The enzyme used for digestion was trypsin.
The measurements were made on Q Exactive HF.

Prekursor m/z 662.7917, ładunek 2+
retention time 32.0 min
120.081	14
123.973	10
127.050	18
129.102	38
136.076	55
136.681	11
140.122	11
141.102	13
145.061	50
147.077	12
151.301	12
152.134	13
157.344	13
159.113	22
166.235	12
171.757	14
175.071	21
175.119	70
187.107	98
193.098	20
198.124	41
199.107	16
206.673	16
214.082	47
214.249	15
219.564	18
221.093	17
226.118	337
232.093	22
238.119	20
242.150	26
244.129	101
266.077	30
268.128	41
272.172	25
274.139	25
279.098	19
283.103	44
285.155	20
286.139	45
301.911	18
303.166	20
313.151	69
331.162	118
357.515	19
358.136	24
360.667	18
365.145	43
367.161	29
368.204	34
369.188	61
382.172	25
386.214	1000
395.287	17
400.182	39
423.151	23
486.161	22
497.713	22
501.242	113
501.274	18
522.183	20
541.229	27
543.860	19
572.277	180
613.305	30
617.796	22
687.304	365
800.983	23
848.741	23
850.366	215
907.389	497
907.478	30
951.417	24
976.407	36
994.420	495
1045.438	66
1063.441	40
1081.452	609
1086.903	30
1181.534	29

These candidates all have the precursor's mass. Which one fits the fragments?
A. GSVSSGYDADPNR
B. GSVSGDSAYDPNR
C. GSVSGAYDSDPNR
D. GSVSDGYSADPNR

Result: A, GSVSSGYDADPNR. For the b and y ions, the match counts are 14 for A, 10 for B, 10 for C and 11 for D.

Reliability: very strong, 99%
Interpreted peaks: 175.119 y(1), 386.214 y(3), 501.242 y(4), 572.277 y(5), 687.304 y(6), 850.366 y(7), 907.389 y(8), 994.420 y(9), 497.713 y(9)++, 1081.452 y(10), 541.229 y(10)++, 145.061 b(2), 244.129 b(3), 331.162 b(4), 368.204 y(3)-H2O, 369.188 y(3)-NH3, 976.407 y(9)-H2O, 1063.441 y(10)-H2O, 127.050 b(2)-H2O, 226.118 b(3)-H2O, 313.151 b(4)-H2O, 400.182 b(5)-H2O, 303.166 a(4), 147.077 int. SS-CO, 159.113 int. SV-CO, 175.071 int. SS, 187.107 int. SV, 193.098 int. GY-CO, 214.082 int. SSG-H2O, 221.093 int. GY, 232.093 int. SSG, 274.139 int. SVS, 279.098 int. YD, 423.151 int. SGYD, 136.076 imm(Y)